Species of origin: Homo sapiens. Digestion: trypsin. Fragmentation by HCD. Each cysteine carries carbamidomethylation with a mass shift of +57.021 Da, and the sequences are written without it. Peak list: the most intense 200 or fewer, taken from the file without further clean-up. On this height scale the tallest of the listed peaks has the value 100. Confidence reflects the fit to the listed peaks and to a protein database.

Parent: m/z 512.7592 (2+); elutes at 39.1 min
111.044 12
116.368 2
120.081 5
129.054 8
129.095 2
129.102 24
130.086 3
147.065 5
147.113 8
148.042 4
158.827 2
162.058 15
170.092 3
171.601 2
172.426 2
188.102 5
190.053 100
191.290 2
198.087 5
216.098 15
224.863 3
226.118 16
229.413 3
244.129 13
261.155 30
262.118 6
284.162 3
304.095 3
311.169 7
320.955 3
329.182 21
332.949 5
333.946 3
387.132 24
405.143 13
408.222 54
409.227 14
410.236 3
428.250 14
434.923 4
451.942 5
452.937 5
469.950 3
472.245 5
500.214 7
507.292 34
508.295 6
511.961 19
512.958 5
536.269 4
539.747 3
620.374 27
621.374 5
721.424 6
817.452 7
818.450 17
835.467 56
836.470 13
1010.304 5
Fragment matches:
imm(F) 120.081
y(1)-H2O 129.102
y(1)-NH3 130.086
y(1) 147.113
a(1) 162.058
internal-NT-CO 188.102
b(1) 190.053
internal-NT-H2O 198.087
internal-NT 216.098
y(2)-NH3 244.129
y(2) 261.155
internal-FN 262.118
b(2) 304.095
internal-NTI-H2O 311.169
internal-NTI 329.182
b(3)-H2O 387.132
b(3) 405.143
y(3) 408.222
y(3) isotope 409.227
internal-NTIV 428.250
b(4)-H2O 500.214
y(4) 507.292
y(4) isotope 508.295
y(5) 620.374
y(5) isotope 621.374
y(6) 721.424
y(7)-H2O 817.452
y(7) 835.467
y(7) isotope 836.470
Proposed peptide: [Acetyl]-M[Oxidation]NTIVFNK
Match probability: 0.99
Other candidates: none
Mods: acetylation on the N-terminus and oxidation on M1 | Precursor mass error: -2.0 ppm | Protein match: Homeobox protein Mohawk (MKX, Q8IYA7) | Position in protein: 1-8 | Precursor neutral mass: 1023.504 Da | Order not fixed by the main ion series: none